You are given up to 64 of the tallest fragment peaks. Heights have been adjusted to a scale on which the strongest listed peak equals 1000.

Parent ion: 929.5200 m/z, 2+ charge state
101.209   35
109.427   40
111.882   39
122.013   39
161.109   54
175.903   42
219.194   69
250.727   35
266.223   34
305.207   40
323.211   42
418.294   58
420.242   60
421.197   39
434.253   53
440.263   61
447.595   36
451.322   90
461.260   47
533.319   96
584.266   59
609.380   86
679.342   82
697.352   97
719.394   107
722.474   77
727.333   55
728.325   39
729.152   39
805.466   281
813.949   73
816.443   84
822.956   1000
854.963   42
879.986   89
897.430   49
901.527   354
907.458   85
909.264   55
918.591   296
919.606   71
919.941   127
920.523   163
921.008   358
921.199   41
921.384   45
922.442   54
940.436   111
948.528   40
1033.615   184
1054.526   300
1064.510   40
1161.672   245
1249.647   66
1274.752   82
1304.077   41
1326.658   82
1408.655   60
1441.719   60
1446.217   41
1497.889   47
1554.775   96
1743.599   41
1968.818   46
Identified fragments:
y1: 451.322
b6: 584.266
y3: 609.380
b7-18: 679.342
b7: 697.352
y4: 722.474
y13-18^2+: 813.949
y13^2+: 822.956
y14^2+: 879.986
y6: 918.591
parent-18^2+: 920.523
parent-17^2+: 921.008
b9-18: 922.442
b9: 940.436
y7: 1033.615
y8: 1161.672
b12: 1249.647
y9: 1274.752
First choice: VNPDGTIQDPVLGTK(itraq8) (prob. 99%)
Chemical formula: C74[13C]7H136N21[15N]O27 | Theoretical neutral mass: 1857.0150 Da | Precursor error: +5.6 ppm | From protein: Rieske domain-containing protein (PTTT1_LOCUS2448, A0A8J9X0V7) | Residues: 55-69 | Measured neutral mass: 1857.025 Da | Residues whose order the peaks leave open: P3-T6, P10-V11, G13-T14

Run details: Taxonomy: Phaeodactylum tricornutum. Trypsin digestion, iTRAQ 8-plex labelling, fractionation, IMAC phosphopeptide enrichment for phospho runs, LC-MS/MS on LTQ Orbitrap Velos or Velos Pro. Recorded for this sample: material: cells. Protein digestion was performed with trypsin. The data come from LTQ Orbitrap Velos.